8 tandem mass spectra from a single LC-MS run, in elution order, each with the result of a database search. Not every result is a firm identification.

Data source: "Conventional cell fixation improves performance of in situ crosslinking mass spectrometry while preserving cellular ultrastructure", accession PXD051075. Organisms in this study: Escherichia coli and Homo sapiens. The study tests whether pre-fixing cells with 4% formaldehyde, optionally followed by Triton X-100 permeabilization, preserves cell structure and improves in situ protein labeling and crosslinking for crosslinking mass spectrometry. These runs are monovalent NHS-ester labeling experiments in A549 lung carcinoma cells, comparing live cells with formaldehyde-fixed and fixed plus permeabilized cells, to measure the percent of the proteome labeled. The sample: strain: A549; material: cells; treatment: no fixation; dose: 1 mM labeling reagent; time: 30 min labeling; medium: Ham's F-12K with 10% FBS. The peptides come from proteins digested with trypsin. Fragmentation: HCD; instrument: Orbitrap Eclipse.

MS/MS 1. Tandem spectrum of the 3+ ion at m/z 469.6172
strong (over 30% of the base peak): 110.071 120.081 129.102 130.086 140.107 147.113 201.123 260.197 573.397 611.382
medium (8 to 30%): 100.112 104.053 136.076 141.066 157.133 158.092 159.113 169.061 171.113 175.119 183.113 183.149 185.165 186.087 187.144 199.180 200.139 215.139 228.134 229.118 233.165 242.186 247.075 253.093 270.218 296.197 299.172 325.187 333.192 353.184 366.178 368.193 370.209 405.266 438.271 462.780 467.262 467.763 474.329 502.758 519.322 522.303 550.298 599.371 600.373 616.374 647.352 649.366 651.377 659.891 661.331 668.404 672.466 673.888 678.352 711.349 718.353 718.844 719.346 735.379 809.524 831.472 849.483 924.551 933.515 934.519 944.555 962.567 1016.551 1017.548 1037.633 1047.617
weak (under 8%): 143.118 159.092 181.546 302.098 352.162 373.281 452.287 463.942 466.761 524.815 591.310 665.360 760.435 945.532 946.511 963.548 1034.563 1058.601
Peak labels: 110.071 -> imm H, 129.102 -> y1-H2O, 130.086 -> y1-NH3, 147.113 -> y1, 158.092 -> a2, 169.061 -> b2-NH3, 183.113 -> internal VT-H2O, 186.087 -> b2, 187.144 -> y3++, 201.123 -> internal VT, 215.139 -> internal TI, 229.118 -> internal LD, 242.186 -> y2-H2O, 253.093 -> internal DH, 260.197 -> y2, 299.172 -> internal NK[Propionyl], 352.162 -> internal DHV, 353.184 -> b3-NH3, 366.178 -> internal LDH, 368.193 -> b6++, 370.209 -> b3, 373.281 -> y3, 405.266 -> y7++, 462.780 -> y8++, 463.942 -> precursor-NH3+++, 467.262 -> b8++, 474.329 -> y4, 519.322 -> y9++, 550.298 -> internal K[Propionyl]LDH, 573.397 -> y5, 611.382 -> y10++, 659.891 -> y11-NH3++, 668.404 -> y11++, 672.466 -> y6, 718.353 -> b6-NH3, 735.379 -> b6, 809.524 -> y7, 924.551 -> y8, 933.515 -> b8, 1016.551 -> b9-H2O, 1017.548 -> b9-H2O isotope, 1034.563 -> b9, 1037.633 -> y9
Putative peptide: ANK[Propionyl]LDHVVTIIK
P(correct): 0.90
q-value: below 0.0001 | Measured neutral mass: 1405.830 Da

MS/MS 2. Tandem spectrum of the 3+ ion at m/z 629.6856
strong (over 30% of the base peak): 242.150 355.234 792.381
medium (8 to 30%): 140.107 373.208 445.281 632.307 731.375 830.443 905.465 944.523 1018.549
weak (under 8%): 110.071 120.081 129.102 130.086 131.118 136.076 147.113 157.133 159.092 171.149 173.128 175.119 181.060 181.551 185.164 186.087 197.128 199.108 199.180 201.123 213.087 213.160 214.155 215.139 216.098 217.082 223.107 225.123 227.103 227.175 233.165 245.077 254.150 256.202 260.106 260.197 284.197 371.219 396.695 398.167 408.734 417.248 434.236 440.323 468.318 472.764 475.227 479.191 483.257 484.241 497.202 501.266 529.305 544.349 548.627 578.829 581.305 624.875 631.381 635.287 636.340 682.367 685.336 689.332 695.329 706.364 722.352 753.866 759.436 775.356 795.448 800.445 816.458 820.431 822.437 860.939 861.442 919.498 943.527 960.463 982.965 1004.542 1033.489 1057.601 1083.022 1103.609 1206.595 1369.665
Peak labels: 120.081 -> imm F, 129.102 -> y1-H2O, 130.086 -> y1-NH3, 147.113 -> y1, 233.165 -> a2, 371.219 -> b6-H2O++, 373.208 -> y3, 408.734 -> b7++, 445.281 -> b3, 472.764 -> b8++, 483.257 -> y4-H2O, 484.241 -> y4-NH3, 501.266 -> y4, 529.305 -> b9++, 544.349 -> b4, 631.381 -> b5, 632.307 -> y5, 731.375 -> y6, 759.436 -> b6, 816.458 -> b7, 830.443 -> y7, 943.527 -> y8, 944.523 -> b8, 1057.601 -> b9
Putative peptide: FLK[Propionyl]VSQGQLVVMQPEK
P(correct): 0.75
Not ruled out: something unlisted (0.25)
Measured neutral mass: 1886.035 Da

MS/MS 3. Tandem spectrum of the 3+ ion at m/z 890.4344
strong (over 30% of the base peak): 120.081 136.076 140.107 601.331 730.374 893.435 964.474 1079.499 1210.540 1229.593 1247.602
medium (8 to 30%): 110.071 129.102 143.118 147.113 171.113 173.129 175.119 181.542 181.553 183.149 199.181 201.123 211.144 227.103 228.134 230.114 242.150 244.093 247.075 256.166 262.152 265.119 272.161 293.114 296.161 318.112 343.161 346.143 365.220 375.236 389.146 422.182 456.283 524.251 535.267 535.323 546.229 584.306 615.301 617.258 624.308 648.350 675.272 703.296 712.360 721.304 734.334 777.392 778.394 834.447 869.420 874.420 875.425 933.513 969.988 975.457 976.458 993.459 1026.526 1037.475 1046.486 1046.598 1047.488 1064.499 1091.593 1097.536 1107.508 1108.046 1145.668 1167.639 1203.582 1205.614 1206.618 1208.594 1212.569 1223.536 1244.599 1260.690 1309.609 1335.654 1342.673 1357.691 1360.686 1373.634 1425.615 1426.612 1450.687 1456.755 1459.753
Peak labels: 110.071 -> imm H, 120.081 -> imm F, 136.076 -> imm Y, 173.129 -> a2, 175.119 -> y1, 201.123 -> b2, 227.103 -> internal EP, 247.075 -> internal MD, 256.166 -> internal AK[Propionyl], 262.152 -> y2, 265.119 -> internal YE-CO, 272.161 -> b3, 293.114 -> internal YE, 318.112 -> internal MDA, 346.143 -> internal VMD, 375.236 -> y3, 456.283 -> b4, 584.306 -> y5-NH3, 601.331 -> y5, 615.301 -> b11-H2O++, 624.308 -> b11++, 712.360 -> y6-H2O, 730.374 -> y6, 875.425 -> y7-H2O, 893.435 -> y7, 964.474 -> y8, 1079.499 -> y9, 1107.508 -> y19++, 1210.540 -> y10, 1229.593 -> b11-H2O, 1247.602 -> b11, 1309.609 -> y11, 1342.673 -> b12-H2O, 1360.686 -> b12, 1459.753 -> b13
Putative peptide: SIAK[Propionyl]FFDHSGTLVMDAYEPEISR
P(correct): 0.90
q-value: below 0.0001 | Measured neutral mass: 2668.281 Da

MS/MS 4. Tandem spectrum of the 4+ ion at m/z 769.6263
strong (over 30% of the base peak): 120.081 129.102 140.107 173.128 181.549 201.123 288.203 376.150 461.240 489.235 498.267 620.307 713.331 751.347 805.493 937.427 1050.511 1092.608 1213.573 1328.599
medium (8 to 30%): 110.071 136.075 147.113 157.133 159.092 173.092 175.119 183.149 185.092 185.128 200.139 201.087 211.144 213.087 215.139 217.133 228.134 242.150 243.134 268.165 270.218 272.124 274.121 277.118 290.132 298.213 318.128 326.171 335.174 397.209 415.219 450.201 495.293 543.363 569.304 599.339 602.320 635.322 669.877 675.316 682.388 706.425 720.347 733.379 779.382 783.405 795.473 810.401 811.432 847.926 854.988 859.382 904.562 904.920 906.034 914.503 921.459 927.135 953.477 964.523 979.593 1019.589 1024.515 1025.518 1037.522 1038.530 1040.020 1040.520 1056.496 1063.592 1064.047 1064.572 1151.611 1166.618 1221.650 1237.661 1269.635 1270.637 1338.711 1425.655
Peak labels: 110.071 -> imm H, 120.081 -> imm F, 136.075 -> imm Y, 159.092 -> imm W, 173.092 -> a2, 175.119 -> y1, 201.087 -> b2, 272.124 -> b3, 288.203 -> y2, 783.405 -> y14++, 847.926 -> y15++, 921.459 -> y16++, 953.477 -> y8, 1024.515 -> y9, 1064.047 -> y18++
Putative peptide: AEAEAWYQTK[Propionyl]FETLQAQAGK[Propionyl]HGDDLR
P(correct): 0.40
Not ruled out: something unlisted (0.60)
Measured neutral mass: 3074.476 Da

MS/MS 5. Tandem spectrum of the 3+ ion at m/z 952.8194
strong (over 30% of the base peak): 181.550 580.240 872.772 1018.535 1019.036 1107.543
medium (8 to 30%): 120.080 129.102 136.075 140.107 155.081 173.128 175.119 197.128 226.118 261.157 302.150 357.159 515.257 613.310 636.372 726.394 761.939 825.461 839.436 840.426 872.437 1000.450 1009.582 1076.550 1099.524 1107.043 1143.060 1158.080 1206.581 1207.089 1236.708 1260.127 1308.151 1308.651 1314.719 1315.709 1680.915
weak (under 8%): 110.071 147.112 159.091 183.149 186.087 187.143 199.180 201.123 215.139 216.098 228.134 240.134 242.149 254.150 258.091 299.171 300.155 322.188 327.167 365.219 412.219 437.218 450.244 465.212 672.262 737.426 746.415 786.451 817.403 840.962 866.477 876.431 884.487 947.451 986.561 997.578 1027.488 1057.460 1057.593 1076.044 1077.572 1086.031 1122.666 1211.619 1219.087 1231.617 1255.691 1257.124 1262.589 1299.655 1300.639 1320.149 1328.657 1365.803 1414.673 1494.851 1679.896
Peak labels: 120.080 -> imm F, 136.075 -> imm Y, 175.119 -> y1, 242.149 -> b3, 322.188 -> y2, 450.244 -> y3, 613.310 -> y4, 726.394 -> y5, 825.461 -> y6, 872.437 -> y21+++, 1009.582 -> y7, 1018.535 -> y16++, 1076.044 -> y17++, 1076.550 -> y17++ isotope, 1122.666 -> y8, 1236.708 -> y9, 1308.151 -> y21++, 1308.651 -> y21++ isotope, 1679.896 -> y13
Putative peptide: AGLPGFYDPC[Carbamidomethyl]VGEEKNLK[Propionyl]VLYQFR
P(correct): 0.90
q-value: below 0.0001 | Measured neutral mass: 2855.436 Da

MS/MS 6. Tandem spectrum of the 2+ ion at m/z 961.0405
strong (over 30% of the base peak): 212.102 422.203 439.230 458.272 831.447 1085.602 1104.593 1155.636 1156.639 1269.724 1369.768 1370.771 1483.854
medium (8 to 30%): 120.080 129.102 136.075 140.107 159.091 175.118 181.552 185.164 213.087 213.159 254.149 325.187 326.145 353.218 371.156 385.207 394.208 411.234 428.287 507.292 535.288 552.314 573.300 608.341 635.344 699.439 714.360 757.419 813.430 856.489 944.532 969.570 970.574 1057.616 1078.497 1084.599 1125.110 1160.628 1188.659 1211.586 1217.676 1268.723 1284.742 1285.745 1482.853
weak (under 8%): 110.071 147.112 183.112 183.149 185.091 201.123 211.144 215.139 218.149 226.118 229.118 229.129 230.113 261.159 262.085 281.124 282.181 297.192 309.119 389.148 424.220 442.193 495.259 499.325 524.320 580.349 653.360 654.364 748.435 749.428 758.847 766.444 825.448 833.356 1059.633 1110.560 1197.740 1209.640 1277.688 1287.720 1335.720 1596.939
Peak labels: 175.118 -> y1, 212.102 -> b3, 309.119 -> b4-NH3, 325.187 -> internal PNI, 326.145 -> b4, 411.234 -> a5, 422.203 -> b5-NH3, 439.230 -> b5, 458.272 -> y4, 524.320 -> a6, 535.288 -> b6-NH3, 552.314 -> b6, 573.300 -> y5, 653.360 -> b7, 748.435 -> b8-H2O, 757.419 -> y6, 766.444 -> b8, 856.489 -> y7, 969.570 -> y8, 1084.599 -> y9, 1085.602 -> y9 isotope, 1155.636 -> y10, 1268.723 -> y11, 1369.768 -> y12, 1482.853 -> y13
Putative peptide: GGPNIITLADIVK[Propionyl]DPVSR
P(correct): 0.90
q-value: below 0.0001 | Measured neutral mass: 1920.066 Da

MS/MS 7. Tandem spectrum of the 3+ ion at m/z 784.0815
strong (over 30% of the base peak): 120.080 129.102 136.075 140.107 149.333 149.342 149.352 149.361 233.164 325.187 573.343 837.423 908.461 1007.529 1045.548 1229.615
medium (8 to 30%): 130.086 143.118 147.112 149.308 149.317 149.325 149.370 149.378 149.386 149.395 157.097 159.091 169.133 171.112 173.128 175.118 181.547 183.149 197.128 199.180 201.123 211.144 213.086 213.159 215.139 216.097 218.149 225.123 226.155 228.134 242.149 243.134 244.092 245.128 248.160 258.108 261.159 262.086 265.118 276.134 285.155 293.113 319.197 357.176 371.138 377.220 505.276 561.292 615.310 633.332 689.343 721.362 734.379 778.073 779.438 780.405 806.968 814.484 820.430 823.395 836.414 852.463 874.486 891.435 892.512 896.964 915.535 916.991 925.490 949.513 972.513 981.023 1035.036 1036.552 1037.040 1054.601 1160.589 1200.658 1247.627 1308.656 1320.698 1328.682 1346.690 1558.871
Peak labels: 120.080 -> imm F, 129.102 -> y1-H2O, 130.086 -> y1-NH3, 147.112 -> y1, 201.123 -> y2-NH3, 218.149 -> y2, 233.164 -> a2, 261.159 -> b2, 561.292 -> y5, 689.343 -> y6, 778.073 -> precursor-H2O+++, 836.414 -> y7, 852.463 -> y14++, 908.461 -> y15-NH3++, 916.991 -> y15++, 949.513 -> y8, 972.513 -> y16-NH3++, 981.023 -> y16++, 1036.552 -> y17-H2O++, 1037.040 -> y17-NH3++, 1045.548 -> y17++
Putative peptide: FIEQEK[Carbamidomethyl]AKLEQLFQDEVAK
P(correct): 0.35
Not ruled out: FIEQEKAK[Carbamidomethyl]LEQLFQDEVAK (0.35); FIEQEKAKLE[Carbamidomethyl]QLFQDEVAK (0.05); something unlisted (0.25)
Measured neutral mass: 2349.223 Da

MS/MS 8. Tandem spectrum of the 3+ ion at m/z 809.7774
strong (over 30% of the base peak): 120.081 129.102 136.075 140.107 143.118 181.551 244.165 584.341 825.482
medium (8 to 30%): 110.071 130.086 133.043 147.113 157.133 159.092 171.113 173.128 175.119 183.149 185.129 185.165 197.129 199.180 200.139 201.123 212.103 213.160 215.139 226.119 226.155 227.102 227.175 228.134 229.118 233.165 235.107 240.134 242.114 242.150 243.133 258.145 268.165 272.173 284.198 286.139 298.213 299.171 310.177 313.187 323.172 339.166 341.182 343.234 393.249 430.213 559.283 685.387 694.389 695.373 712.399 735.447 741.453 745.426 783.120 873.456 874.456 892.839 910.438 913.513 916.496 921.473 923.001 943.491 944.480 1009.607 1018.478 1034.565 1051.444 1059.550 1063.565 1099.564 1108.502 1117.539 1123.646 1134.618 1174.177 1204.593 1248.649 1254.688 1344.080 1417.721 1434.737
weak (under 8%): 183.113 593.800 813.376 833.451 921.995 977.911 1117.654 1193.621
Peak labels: 129.102 -> y1-H2O, 130.086 -> y1-NH3, 133.043 -> imm C(cam), 143.118 -> a2, 147.113 -> y1, 171.113 -> b2, 226.155 -> y2-H2O, 242.114 -> internal PGS, 244.165 -> y2, 341.182 -> internal PGSV, 343.234 -> y3, 430.213 -> internal MNK[Propionyl], 584.341 -> y6, 685.387 -> b7, 694.389 -> y7-H2O, 695.373 -> y7-NH3, 712.399 -> y7, 825.482 -> y8, 921.995 -> b16++, 1009.607 -> y9, 1059.550 -> b10, 1123.646 -> y10, 1254.688 -> y11, 1417.721 -> b13
Putative peptide: GLKDGTILC[Carbamidomethyl]TLMNK[Propionyl]LQPGSVPK with an M+1 precursor
P(correct): 0.90
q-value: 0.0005 | Measured neutral mass: 2426.310 Da (M+1 peak)